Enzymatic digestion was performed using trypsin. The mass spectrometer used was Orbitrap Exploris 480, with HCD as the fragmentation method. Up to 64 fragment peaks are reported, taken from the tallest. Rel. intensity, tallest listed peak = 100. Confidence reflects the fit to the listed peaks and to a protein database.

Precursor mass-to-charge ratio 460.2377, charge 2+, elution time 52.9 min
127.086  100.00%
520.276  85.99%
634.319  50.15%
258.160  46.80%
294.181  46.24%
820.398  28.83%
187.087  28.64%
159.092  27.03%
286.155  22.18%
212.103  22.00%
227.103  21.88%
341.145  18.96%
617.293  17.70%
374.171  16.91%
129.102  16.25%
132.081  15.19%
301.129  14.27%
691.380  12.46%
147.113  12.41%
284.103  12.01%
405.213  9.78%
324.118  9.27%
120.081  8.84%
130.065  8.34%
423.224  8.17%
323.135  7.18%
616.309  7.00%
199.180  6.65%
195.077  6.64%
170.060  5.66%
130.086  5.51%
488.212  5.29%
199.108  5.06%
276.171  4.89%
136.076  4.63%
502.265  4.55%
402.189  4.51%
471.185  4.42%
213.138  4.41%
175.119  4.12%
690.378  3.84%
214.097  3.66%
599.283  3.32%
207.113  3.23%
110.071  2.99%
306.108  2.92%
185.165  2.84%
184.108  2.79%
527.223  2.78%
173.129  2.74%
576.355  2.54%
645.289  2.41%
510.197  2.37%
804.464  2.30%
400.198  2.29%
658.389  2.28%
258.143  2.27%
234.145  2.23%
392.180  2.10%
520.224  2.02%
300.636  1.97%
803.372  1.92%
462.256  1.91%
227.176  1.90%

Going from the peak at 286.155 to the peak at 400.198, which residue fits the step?
The residue matching the gap of 114.043 is asparagine (N), residue mass 114.043.

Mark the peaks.
147.11 -> y1 +K; 294.18 -> y2 +F; 423.22 -> y3 +E; 520.28 -> y4 +P; 634.32 -> y5 +N; 820.40 -> y6 +W; 286.16 -> b2 +VW; 400.20 -> b3 +N; 129.10 -> y1-H2O; 130.09 -> y1-NH3; 276.17 -> y2-H2O; 405.21 -> y3-H2O; 502.27 -> y4-H2O; 616.31 -> y5-H2O; 617.29 -> y5-NH3; 803.37 -> y6-NH3; 402.19 -> y6-NH3++; 258.16 -> a2; 184.11 -> internal NP-CO; 199.11 -> internal PE-CO; 212.10 -> internal NP; 227.10 -> internal PE; 301.13 -> internal WN; 323.14 -> internal NPE-H2O; 341.15 -> internal NPE; 374.17 -> internal PEF; 488.21 -> internal NPEF; 527.22 -> internal WNPE; 120.08 -> F immonium; 159.09 -> W immonium

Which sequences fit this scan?
VWNPEFK [very strong]